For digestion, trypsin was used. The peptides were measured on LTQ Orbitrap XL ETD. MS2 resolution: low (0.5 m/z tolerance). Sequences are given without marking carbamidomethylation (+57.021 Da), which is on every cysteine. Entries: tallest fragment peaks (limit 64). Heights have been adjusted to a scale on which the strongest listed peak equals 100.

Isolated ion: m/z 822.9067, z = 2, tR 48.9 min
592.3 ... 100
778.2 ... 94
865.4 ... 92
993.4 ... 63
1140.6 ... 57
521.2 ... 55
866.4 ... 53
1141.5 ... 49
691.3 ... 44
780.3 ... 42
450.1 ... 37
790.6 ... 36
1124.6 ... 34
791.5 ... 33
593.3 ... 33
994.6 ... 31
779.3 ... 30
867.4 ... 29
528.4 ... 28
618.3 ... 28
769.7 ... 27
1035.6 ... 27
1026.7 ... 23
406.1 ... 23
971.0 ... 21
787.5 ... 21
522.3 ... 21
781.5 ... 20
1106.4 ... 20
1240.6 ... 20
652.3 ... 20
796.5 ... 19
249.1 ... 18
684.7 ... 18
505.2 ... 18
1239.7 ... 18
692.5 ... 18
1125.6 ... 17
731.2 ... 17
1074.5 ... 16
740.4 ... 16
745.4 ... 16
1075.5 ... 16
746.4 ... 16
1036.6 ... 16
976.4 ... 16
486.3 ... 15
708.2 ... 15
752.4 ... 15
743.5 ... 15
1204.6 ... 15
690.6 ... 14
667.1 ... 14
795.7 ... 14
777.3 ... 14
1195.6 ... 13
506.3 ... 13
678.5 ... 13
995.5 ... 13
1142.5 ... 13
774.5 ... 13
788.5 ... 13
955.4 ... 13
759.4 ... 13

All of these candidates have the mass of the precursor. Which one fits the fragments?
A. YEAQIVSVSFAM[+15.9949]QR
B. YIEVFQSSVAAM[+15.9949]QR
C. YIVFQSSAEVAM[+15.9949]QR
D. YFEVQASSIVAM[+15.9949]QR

It is B, YIEVFQSSVAAM[+15.9949]QR. b and y ions matched in the spectrum: 5 for A, 17 for B, 6 for C and 6 for D.

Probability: 0.99
Identified fragments:
* 450.1 = y3
* 521.2 = y4
* 592.3 = y5
* 691.3 = y6
* 778.2 = y7
* 865.4 = y8
* 993.4 = y9
* 1140.6 = y10
* 1239.7 = y11
* 406.1 = b3
* 505.2 = b4
* 652.3 = b5
* 780.3 = b6
* 1124.6 = b10
* 1195.6 = b11
* 976.4 = y9-NH3
* 1106.4 = b10-H2O
* 249.1 = a2
* 752.4 = a6
* 522.3 = y4 isotope
* 593.3 = y5 isotope
* 692.5 = y6 isotope
* 779.3 = y7 isotope
* 781.5 = b6 isotope
* 866.4 = y8 isotope
* 994.6 = y9 isotope
* 1125.6 = b10 isotope
* 1141.5 = y10 isotope